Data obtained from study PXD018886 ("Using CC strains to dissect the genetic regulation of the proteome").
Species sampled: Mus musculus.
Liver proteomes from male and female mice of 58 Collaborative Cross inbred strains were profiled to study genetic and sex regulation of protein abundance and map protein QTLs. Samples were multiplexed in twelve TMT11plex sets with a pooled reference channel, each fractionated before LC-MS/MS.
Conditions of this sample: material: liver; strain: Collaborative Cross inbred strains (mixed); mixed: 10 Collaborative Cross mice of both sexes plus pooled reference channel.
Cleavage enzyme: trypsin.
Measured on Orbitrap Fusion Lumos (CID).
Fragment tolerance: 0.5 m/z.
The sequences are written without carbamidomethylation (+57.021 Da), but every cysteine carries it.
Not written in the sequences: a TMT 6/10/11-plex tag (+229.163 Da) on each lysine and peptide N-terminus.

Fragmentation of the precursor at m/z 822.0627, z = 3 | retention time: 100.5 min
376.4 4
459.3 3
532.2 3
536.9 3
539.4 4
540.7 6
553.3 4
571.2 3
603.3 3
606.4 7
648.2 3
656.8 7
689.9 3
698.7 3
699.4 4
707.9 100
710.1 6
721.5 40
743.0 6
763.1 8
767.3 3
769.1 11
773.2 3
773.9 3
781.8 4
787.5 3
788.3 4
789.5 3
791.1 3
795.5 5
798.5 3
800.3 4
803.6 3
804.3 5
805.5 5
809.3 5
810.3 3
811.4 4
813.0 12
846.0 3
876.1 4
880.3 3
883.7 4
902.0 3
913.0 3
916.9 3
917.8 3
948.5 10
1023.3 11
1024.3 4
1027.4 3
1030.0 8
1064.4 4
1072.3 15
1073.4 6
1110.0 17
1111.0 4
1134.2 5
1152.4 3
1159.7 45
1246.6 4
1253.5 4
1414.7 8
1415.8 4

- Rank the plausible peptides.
  RGFEVVYMTEPIDEYCVQ [99%]

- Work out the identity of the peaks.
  {"y6": 813.0, "y8 +PI": 1023.3, "y9 +E": 1152.4, "y10 +T": 1253.5, "b9^2": 656.8, "b10^2 +E": 721.5, "b14^2": 948.5, "b15^2 +Y": 1030.0, "b16^2 +C": 1110.0, "b17^2 +V": 1159.7, "y8+i": 1024.3}

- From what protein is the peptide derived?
  Heat shock protein HSP 90-beta (Hsp90ab1, P11499), residues 506 to 523.

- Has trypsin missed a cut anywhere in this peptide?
  1 in total, after R1.

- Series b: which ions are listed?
  b9, b10, b14, b15, b16 and b17.